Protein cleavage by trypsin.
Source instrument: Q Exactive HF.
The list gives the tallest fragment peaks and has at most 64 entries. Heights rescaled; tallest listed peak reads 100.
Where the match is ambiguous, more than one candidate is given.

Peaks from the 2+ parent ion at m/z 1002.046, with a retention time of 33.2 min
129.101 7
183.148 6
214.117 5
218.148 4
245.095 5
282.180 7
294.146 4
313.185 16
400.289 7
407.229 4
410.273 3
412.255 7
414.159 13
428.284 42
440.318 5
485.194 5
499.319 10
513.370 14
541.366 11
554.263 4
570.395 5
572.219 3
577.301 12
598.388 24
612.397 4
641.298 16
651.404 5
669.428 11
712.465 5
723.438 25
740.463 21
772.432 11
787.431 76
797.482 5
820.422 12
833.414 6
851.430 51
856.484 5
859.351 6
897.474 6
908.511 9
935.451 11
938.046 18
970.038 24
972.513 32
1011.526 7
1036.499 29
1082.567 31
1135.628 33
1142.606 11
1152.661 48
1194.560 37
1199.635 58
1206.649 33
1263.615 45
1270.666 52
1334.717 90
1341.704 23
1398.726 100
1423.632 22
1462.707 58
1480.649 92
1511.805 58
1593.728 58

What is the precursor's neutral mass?
With 1.00728 as the proton mass, (m/z − 1.00728) × 2 = 2002.077 Da.

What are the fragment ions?
294.146 y2, 407.229 y3, 554.263 y4, 641.298 y5, 851.430 y7, 1036.499 y9, 428.284 b4, 541.366 b5, 598.388 b6, 669.428 b7, 740.463 b8, 797.482 b9, 1152.661 b13, 129.101 y1-H2O, 577.301 y5-CH4SO, 787.431 y7-CH4SO, 833.414 y7-H2O, 972.513 y9-CH4SO, 1199.635 y12-CH4SO, 1270.666 y13-CH4SO, 1341.704 y14-CH4SO, 1398.726 y15-CH4SO, 1511.805 y16-CH4SO, 410.273 b4-H2O, 723.438 b8-NH3, 1135.628 b13-NH3, 400.289 a4, 513.370 a5, 570.395 a6, 712.465 a8

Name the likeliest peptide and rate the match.
KVTVLGAAGGIGQPLSM[Oxidation]LM[Oxidation]K (confidence 99%)
Probably co-isolated: NVVVIGGGDTGTDC[Carbamidomethyl]IATSLR, 2+, precursor 1003.00. Ions: 214.117 b2, 313.185 b3, 412.255 b4, 935.451 y8, 1423.632 y14, 1480.649 y15